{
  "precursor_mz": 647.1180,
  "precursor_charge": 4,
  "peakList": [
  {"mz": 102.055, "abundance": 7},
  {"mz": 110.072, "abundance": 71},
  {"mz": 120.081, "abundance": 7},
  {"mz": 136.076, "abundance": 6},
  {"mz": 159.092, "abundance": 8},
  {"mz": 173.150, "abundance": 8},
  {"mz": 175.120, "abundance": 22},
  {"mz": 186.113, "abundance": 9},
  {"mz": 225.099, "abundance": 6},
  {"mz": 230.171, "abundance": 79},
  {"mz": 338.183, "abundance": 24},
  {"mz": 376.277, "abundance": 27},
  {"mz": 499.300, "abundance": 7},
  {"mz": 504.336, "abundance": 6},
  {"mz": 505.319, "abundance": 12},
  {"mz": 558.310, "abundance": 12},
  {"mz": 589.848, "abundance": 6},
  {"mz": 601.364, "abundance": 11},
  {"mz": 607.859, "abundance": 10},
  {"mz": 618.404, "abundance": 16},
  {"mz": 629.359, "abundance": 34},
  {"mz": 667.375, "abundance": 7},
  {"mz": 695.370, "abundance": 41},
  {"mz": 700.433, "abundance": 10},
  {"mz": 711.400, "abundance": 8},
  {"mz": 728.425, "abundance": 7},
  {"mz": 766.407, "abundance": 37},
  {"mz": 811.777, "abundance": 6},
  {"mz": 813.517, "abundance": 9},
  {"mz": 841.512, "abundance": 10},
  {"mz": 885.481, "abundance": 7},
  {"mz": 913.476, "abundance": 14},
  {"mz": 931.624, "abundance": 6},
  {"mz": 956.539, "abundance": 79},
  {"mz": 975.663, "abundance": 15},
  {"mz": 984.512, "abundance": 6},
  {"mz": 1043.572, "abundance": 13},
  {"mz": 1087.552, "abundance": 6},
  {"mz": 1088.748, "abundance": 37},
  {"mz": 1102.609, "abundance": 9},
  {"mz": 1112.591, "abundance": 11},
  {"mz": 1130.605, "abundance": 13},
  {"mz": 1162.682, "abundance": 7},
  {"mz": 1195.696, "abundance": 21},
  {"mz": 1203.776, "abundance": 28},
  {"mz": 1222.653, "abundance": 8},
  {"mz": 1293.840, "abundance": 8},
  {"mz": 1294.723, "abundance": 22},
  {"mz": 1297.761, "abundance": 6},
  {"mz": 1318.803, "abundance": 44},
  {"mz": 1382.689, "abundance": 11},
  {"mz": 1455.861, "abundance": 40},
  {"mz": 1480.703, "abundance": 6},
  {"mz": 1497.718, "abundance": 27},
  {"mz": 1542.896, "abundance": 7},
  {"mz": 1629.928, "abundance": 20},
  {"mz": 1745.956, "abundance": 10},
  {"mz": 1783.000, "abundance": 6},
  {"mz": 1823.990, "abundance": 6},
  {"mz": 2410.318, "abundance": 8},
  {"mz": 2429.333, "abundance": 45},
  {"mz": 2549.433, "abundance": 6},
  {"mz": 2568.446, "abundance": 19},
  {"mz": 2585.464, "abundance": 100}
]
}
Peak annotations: 2585.464 is precursor, 230.171 is tag ion, 956.539 is b7, 110.072 is H immonium, 1318.803 is y7, 1455.861 is y8, 1088.748 is y5, 629.359 is b4, 1203.776 is y6, 376.277 is y1, 1497.718 is b12, 1629.928 is y10, 618.404 is y3, 975.663 is y4, 1130.605 is b9, 1043.572 is b8, 505.319 is y2, 1382.689 is b11, 1112.591 is b9-H2O, 601.364 is a4, 841.512 is b6, 700.433 is a5, 813.517 is a6, 1102.609 is a9, 711.400 is b5-NH3, 728.425 is b5, 1542.896 is y9, 102.055 is E immonium, 1480.703 is b12-NH3, 225.099 is int(SH)
Call: (tmt)-RGGEVLDSSHDDIK(tmt)LEK(tmt)
Certainty: near certain
Could also be: none found
Modified residues: a TMT 6/10/11-plex tag on the N-terminus, a TMT 6/10/11-plex tag on K14 and a TMT 6/10/11-plex tag on K17; Calculated mass: 2584.4429 Da; Cleavages seen: 13 of 16; Protein: ATP-dependent clpX-like chaperone, mitochondrial (CLPX, O76031); Organism: Homo sapiens; Observed mass: 2584.443 Da; Stretches of unproven order: R1-E4

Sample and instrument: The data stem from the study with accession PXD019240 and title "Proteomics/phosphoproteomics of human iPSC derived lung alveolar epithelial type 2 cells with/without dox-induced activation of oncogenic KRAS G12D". This one is from Homo sapiens. Conditions of this sample: strain: iPSC line with NKX2-1 GFP and SFTPC tdTomato reporters; material: iPSC-derived alveolar epithelial type 2 cells; genotype: doxycycline-inducible KRAS G12D in AAVS1; extract: whole proteome; tmt mix: doxycycline vs vehicle. For digestion, trypsin was used. Tandem mass spectra were obtained on Q Exactive HF-X. Peaks come from MaxQuant's processed lists, in which most multiply charged fragments are given as 1+.